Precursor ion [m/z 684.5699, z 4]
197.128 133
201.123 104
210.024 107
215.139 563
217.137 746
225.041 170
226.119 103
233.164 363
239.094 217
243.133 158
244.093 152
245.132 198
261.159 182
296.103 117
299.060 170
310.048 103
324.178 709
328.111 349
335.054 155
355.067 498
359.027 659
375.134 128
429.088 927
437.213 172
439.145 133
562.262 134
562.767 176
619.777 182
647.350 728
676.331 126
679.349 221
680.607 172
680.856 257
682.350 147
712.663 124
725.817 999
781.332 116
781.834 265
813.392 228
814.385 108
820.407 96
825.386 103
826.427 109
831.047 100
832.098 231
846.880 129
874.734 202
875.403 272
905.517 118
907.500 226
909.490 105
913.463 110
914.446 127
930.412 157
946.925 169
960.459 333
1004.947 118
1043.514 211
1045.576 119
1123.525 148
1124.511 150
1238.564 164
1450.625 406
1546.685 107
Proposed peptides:
#1 IMENLKNAEIEPDDYFMSRYEK, probability 0.99
Elemental formula: C120H183N29O40S2; Monoisotopic mass: 2734.2619 Da; Error: -4.1 ppm; Intensity explained: 36%; Bonds covered: 10 of 21; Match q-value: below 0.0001; Organism: Homo sapiens; Precursor neutral mass: 2734.250 Da; Residues whose order the peaks leave open: E3-N7, A8-E9, I10-E11, P12-D13, S18-K22
Ions assigned:
197.128 133 ?
201.123 104 ?
210.024 107 ?
215.139 563 ?
217.137 746 a2
225.041 170 ?
226.119 103 ?
233.164 363 ?
239.094 217 ?
243.133 158 ?
244.093 152 ?
245.132 198 b2
261.159 182 ?
296.103 117 ?
299.060 170 ?
310.048 103 ?
324.178 709 ?
328.111 349 int(PDD)
335.054 155 ?
355.067 498 ?
359.027 659 ?
375.134 128 int(MEN)
429.088 927 ?
437.213 172 ?
439.145 133 ?
562.262 134 y8++
562.767 176 y8++ M+1
619.777 182 y9++
647.350 728 ?
676.331 126 ?
679.349 221 ?
680.607 172 ?
680.856 257 ?
682.350 147 y5
712.663 124 ?
725.817 999 y11++
781.332 116 y12-H2O++
781.834 265 y12-NH3++
813.392 228 y6
814.385 108 ?
820.407 96 ?
825.386 103 ?
826.427 109 ?
831.047 100 y20+++
832.098 231 ?
846.880 129 y13++
874.734 202 y21+++
875.403 272 ?
905.517 118 ?
907.500 226 ?
909.490 105 ?
913.463 110 ?
914.446 127 ?
930.412 157 ?
946.925 169 y15++
960.459 333 y7
1004.947 118 ?
1043.514 211 b9
1045.576 119 ?
1123.525 148 y8
1124.511 150 ?
1238.564 164 y9
1450.625 406 y11
1546.685 107 ?

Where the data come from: Species listed for the study: Homo sapiens and Mus musculus. Proteolytic enzyme: trypsin. The mass spectrometer used for acquisition was Q Exactive.